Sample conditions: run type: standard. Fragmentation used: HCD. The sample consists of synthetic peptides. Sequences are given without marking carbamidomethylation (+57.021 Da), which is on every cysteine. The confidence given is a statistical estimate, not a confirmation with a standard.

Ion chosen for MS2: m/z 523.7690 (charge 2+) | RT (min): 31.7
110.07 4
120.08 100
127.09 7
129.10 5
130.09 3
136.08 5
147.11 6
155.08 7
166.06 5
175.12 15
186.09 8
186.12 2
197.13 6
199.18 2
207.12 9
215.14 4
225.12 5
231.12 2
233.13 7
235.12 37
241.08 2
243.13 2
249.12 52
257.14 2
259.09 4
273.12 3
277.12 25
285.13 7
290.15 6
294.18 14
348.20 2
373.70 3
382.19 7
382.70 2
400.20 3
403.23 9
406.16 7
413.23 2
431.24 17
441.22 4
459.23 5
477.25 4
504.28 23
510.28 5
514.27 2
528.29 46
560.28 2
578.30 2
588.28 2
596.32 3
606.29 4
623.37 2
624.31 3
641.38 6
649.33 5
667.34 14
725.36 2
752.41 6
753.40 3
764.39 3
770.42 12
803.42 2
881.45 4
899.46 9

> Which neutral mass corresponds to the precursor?
Result 1045.523 Da; calc: (m/z − 1.00728) × 2.

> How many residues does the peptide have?
8 residues.

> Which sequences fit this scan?
FEELPHFK (prob. 99%)

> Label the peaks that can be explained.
{"110.07": "imm(H)", "120.08": "imm(F)", "129.10": "y1-H2O+", "130.09": "y1-NH3+", "147.11": "y1+", "207.12": "int(PH-CO)", "215.14": "int(EL-CO)", "225.12": "int(EL-H2O)", "235.12": "int(PH)", "241.08": "int(EE-H2O)", "243.13": "int(EL)", "249.12": "a2+", "257.14": "int(HF-CO)", "259.09": "int(EE)", "277.12": "b2+", "285.13": "int(HF)", "294.18": "y2+", "348.20": "int(LPH)", "382.19": "int(PHF)", "406.16": "b3+", "413.23": "y3-H2O+", "431.24": "y3+", "477.25": "int(ELPH)", "510.28": "y4-H2O+", "528.29": "y4+", "641.38": "y5+", "752.41": "y6-H2O+", "753.40": "y6-NH3+", "770.42": "y6+", "881.45": "y7-H2O+", "899.46": "y7+"}

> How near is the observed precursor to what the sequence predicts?
Calculation gives m/z 523.7689, hence an error of +0.2 ppm.

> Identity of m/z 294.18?
What appears at m/z 294.18 is y2+, namely the last 2 residues (FK), charge 1+.

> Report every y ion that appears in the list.
y1, y2, y3, y4, y5, y6 and y7.